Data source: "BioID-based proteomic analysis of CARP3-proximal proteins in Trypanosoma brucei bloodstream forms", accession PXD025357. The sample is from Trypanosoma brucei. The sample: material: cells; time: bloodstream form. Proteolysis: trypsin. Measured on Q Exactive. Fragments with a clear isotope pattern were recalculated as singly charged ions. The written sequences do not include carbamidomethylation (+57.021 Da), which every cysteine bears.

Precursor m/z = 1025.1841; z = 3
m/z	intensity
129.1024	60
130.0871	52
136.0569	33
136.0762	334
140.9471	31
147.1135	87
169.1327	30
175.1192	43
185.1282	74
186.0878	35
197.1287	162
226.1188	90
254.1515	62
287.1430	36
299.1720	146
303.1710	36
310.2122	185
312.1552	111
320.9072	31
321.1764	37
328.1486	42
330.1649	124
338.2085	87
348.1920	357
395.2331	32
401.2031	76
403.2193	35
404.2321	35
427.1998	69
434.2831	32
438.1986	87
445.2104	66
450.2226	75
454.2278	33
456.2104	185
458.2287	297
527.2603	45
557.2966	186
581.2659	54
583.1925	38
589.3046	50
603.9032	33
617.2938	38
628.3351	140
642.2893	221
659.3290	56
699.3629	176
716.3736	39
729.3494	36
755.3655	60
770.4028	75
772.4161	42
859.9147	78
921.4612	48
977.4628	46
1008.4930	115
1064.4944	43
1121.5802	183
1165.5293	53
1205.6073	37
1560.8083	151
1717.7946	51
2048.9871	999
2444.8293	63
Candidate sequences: {"[Acetyl]-SSLAGVAAALAAPPVENWGQLSWIDDQHK": "90%"}
Calculated monoisotopic mass: 3072.5305 Da
Species: Trypanosoma brucei
Neutral mass: 3072.530 Da
Marked peaks:
y1-H2O 129.1024
y1-NH3 130.0871
y1 147.1135
int. PV-CO 169.1327
int. LA 185.1282
int. GQ 186.0878
int. PV 197.1287
int. GQL 299.1720
b3-H2O 312.1552
b3 330.1649
b4 401.2031
b5 458.2287
y4 527.2603
b6 557.2966
b7 628.3351
y5 642.2893
b8 699.3629
y6 755.3655
b9 770.4028
y17 2048.9871